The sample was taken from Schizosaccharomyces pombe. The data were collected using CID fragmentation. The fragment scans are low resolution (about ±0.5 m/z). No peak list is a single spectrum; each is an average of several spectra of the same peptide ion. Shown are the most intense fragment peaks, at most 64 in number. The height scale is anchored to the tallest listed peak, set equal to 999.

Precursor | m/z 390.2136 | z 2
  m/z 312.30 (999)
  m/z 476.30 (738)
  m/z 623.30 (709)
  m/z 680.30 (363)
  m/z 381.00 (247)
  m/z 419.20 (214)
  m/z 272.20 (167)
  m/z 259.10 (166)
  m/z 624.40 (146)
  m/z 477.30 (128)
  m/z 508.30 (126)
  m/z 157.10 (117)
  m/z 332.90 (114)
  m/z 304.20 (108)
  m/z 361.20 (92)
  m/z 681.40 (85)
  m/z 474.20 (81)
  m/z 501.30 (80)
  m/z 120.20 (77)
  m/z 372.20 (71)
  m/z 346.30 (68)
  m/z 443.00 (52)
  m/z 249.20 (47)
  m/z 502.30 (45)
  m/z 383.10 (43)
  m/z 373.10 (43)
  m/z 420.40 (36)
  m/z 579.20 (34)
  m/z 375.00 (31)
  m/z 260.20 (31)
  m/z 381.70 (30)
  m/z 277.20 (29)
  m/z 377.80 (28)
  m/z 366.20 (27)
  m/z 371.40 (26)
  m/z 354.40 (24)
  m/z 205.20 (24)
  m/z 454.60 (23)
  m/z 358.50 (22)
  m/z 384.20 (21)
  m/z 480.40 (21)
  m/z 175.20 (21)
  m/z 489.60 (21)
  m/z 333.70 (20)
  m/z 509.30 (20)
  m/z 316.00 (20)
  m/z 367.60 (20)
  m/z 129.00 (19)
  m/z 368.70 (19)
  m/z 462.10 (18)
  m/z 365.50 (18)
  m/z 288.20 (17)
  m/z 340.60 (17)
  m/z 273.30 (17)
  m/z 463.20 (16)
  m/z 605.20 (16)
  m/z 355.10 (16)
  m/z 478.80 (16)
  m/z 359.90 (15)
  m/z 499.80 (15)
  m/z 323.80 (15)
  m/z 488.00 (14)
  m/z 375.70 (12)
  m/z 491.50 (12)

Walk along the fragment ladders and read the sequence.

The precursor is at m/z 390.2136, its charge is 2+, and its neutral mass is 778.413 Da.

From the C-terminus, the y series, with water plus one proton (19.018) as its origin:
y1 175.20: +156.18 = R
y2 272.20: +97.00 = P
y3 419.20: +147.00 = F
y4 476.30: +57.10 = G
y5 623.30: +147.00 = F
y6 680.30: +57.00 = G
Gap from the last y ion to MH+: 99.12 = V

b ladder (N-terminus first), start = proton (1.007):
b(n) 157.10: +156.09 = tentatively R, or G + V, order unknown
b(n) 304.20: +147.10 = F
b(n) 361.20: +57.00 = G
b(n) 508.30: +147.10 = F
Spacing between the final b ion and MH+ minus water: 253.11 = tentatively P + R, order unknown

The spectrum matches VGFGFPR, whose calculated mass is 778.413 Da.

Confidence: 99%
Ion assignments:
- immonium F, 120.20
- b2, 157.10
- y1, 175.20
- y2, 272.20
- b3, 304.20
- y5^2, 312.30
- b4, 361.20
- y3, 419.20
- y3+i, 420.40
- y4, 476.30
- y4+i, 477.30
- b5, 508.30
- b5+i, 509.30
- y5, 623.30
- y5+i, 624.40
- y6, 680.30
- y6+i, 681.40